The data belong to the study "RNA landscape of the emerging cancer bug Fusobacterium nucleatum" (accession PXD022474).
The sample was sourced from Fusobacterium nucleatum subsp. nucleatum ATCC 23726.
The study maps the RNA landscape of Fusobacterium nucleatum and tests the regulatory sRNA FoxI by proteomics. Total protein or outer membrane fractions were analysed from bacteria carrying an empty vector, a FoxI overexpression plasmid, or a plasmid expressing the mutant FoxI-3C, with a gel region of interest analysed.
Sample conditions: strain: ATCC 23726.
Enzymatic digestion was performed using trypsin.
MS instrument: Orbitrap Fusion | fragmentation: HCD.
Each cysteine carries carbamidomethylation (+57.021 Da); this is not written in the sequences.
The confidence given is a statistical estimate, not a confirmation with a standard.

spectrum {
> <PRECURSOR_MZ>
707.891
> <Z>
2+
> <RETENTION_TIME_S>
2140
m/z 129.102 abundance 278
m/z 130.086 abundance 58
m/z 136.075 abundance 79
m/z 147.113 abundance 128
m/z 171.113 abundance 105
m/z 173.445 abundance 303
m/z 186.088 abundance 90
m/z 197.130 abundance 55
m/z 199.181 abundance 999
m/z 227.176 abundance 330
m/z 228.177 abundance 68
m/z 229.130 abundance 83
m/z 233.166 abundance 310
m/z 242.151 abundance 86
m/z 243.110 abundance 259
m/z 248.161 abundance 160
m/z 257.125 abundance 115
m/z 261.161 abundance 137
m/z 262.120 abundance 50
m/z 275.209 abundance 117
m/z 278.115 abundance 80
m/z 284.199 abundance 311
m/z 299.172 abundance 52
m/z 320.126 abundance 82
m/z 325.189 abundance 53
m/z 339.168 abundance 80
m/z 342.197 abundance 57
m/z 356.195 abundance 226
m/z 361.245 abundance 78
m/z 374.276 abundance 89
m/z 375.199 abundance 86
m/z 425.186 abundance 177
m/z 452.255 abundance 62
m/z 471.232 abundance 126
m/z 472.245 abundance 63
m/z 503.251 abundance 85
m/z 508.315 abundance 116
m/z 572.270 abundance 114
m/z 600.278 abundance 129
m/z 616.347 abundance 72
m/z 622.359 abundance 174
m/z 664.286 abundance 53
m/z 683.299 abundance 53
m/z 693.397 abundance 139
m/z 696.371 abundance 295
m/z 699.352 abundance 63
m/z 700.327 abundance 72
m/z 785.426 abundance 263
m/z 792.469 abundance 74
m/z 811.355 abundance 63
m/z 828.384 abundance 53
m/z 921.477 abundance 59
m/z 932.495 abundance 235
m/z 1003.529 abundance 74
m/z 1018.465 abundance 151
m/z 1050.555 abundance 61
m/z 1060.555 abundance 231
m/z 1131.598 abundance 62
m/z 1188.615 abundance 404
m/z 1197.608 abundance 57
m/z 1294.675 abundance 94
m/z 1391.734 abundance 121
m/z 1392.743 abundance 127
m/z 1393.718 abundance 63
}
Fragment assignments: [(147.113, "y1+"), (248.161, "y2+"), (361.245, "y3+"), (508.315, "y4+"), (622.359, "y5+"), (785.426, "y6+"), (932.495, "y7+"), (1003.529, "y8+"), (1060.555, "y9+"), (1131.598, "y10+"), (1188.615, "y11+"), (227.176, "b2+"), (284.199, "b3+"), (129.102, "y1-H2O+"), (130.086, "y1-NH3+"), (199.181, "a2+"), (171.113, "internal-LG"), (186.088, "internal-GAG"), (242.151, "internal-LGA"), (257.125, "internal-GAGA"), (262.120, "internal-NF"), (278.115, "internal-YN"), (299.172, "internal-LGAG"), (425.186, "internal-FYN"), (136.075, "imm. Y")]
Match: ILGAGAFYNFITK
Match confidence: almost certain, 99%
Molecular formula: C69H103N15O17
Monoisotopic mass: 1413.7656 Da
Cleavages seen: 11 of 12
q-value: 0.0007
Protein: DHHA1 domain protein (HMPREF0397_1870, D5RF85)
Organism: Fusobacterium nucleatum
Looks chimeric with: FLNQLLPPFEEVGFDVKK (3+), giving b2+ 261.161, y2+ 275.209, y3+ 374.276, b5+ 616.347, y6+ 693.397, y7+ 792.469, y9+ 1050.555, y11+ 1294.675, y12+ 1391.734